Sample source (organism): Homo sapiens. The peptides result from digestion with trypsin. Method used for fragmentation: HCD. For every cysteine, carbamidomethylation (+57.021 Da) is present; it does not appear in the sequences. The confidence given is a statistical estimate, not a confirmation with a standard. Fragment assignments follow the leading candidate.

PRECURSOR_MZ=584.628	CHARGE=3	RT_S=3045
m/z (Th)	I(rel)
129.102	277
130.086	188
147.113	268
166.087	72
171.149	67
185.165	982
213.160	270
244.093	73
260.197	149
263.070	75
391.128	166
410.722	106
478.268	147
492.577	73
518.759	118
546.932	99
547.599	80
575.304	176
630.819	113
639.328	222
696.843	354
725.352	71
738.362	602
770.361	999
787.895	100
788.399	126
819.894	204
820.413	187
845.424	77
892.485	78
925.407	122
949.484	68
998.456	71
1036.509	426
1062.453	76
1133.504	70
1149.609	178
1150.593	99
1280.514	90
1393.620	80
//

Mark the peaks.
  129.102 y(1)-H2O
  130.086 y(1)-NH3
  147.113 y(1)
  185.165 a(2)
  213.160 b(2)
  244.093 int. DQ
  260.197 y(2)
  263.070 int. M[Oxidation]D
  391.128 int. M[Oxidation]DQ
  410.722 y(7)++
  478.268 y(4)
  518.759 y(9)++
  546.932 y(14)+++
  575.304 y(10)++
  630.819 y(11)-NH3++
  639.328 y(11)++
  696.843 y(12)++
  738.362 y(13)-CH4SO++
  770.361 y(13)++
  787.895 y(14)-CH4SO++
  788.399 y(14)-CH4SO++ isotope
  819.894 y(14)++
  949.484 y(8)
  1036.509 y(9)

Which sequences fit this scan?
{"LVM[Oxidation]DQISEARDSMLK": "99%"}